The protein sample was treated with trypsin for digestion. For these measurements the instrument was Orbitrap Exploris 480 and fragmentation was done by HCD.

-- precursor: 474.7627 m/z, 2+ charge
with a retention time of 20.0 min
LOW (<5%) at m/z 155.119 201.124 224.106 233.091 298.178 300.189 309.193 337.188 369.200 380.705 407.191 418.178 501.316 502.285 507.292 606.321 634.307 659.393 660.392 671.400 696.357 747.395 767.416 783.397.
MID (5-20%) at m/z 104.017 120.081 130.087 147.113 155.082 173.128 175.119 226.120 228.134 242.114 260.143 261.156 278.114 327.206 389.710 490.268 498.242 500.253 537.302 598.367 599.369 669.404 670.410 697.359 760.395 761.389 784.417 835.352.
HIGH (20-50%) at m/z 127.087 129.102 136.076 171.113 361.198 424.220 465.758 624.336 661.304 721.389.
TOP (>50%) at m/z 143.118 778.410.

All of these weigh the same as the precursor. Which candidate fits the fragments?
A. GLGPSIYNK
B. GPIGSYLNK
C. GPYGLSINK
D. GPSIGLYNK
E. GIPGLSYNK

A

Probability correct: 99%
Interpreted peaks: internal GP-CO 127.087; y1-H2O 129.102; y1-NH3 130.087; Y immonium 136.076; a2 143.118; y1 147.113; internal GP 155.082; b2 171.113; internal SI-CO 173.128; internal SI 201.124; b3 228.134; internal GPS 242.114; y2 261.156; internal YN 278.114; internal PSI 298.178; y6²⁺ 361.198; y7-H2O²⁺ 380.705; y7²⁺ 389.710; y3-NH3 407.191; y3 424.220; p-H2O²⁺ 465.758; b6-H2O 507.292; y4 537.302; y5-H2O 606.321; y5 624.336; y6 721.389; y7-H2O 760.395; y7-NH3 761.389; y7 778.410